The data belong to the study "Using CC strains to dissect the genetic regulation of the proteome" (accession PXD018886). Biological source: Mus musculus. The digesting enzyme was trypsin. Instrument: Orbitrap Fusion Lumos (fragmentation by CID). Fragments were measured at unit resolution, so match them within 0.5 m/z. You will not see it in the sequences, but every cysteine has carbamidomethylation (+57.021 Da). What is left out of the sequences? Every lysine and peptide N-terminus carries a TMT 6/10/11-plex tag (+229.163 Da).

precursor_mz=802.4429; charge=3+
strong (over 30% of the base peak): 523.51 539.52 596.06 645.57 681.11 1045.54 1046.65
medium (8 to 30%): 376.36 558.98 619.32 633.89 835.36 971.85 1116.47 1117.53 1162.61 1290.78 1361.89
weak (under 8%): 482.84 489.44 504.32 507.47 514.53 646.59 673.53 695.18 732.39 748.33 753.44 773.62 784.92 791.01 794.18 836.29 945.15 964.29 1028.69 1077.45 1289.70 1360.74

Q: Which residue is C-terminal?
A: K (lysine).

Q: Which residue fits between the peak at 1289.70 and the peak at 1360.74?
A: The gap is 71.04, which matches alanine (A), residue mass 71.04.

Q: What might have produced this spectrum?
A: DAAWYQLLVAPLSEDQK
Match confidence: almost certain
Alternatives: nothing close

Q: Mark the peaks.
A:
376.36 → y1
504.32 → y2
619.32 → y3
748.33 → y4
835.36 → y5
1045.54 → y7
523.51 → y7++
1116.47 → y8
558.98 → y8++
964.29 → b6
1077.45 → b7
539.52 → b7++
596.06 → b8++
1289.70 → b9
645.57 → b9++
1360.74 → b10
681.11 → b10++
1162.61 → a8
1117.53 → y8 isotope